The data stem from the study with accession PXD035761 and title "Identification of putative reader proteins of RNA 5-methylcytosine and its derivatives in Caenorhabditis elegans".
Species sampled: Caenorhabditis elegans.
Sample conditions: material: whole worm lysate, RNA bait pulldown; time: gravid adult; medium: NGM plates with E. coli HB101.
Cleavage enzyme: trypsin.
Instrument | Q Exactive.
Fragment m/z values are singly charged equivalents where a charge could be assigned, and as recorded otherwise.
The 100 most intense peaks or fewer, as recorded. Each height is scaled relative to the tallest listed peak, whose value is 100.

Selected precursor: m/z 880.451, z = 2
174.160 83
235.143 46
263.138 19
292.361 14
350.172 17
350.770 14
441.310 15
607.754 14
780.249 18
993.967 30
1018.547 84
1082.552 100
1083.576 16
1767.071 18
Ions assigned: y_9 (1082.55); b_2 (263.14); b_3 (350.17); a_2 (235.14)
Peptide matches: {"VYSLTNPSLLYM[Oxidation]SQK": "uncertain"}
Neutral mass: 1758.887 Da